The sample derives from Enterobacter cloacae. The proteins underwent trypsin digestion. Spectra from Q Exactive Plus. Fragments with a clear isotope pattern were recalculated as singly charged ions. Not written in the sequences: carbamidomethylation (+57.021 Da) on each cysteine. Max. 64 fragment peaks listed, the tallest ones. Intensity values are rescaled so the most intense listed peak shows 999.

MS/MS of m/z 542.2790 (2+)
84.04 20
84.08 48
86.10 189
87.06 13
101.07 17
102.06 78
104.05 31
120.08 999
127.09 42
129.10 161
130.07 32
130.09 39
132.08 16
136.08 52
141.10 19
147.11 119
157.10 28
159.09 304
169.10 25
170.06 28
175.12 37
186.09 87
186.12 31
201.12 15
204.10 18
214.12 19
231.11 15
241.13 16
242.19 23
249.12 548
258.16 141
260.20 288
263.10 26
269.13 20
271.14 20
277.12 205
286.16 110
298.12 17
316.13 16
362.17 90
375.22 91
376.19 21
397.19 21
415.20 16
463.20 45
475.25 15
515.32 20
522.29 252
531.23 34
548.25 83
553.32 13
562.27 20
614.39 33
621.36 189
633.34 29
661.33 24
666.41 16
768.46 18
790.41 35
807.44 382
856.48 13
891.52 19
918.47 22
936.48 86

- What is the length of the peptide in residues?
  The peptide has 8 residues.

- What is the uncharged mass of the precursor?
  The neutral mass is 1082.543 Da, from (m/z − 1.00728) × 2.

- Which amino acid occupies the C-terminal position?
  K (lysine).

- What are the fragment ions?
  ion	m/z
y1 +K	147.11
y2 +L	260.20
y3 +D	375.22
y4 +F	522.29
y5 +V	621.36
y6 +W	807.44
y7 +E	936.48
b2 +FE	277.12
b3 +W	463.20
b4 +V	562.27
y1-H2O	129.10
y1-NH3	130.09
y2-H2O	242.19
y6-NH3	790.41
y7-H2O	918.47
a2	249.12
internal-WV-CO	258.16
internal-FD	263.10
internal-WV	286.16
internal-EW-H2O	298.12
internal-EW	316.13
internal-VFD	362.17
internal-FDL	376.19
internal-EWV-H2O	397.19
internal-EWV	415.20
internal-VFDL	475.25
internal-WVFD	548.25
immonium E-H2O	84.04
immonium K-NH3	84.08
immonium L/I	86.10
immonium E	102.06
immonium F	120.08
immonium W	159.09

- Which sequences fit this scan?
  {"FEWVFDLK": 0.99}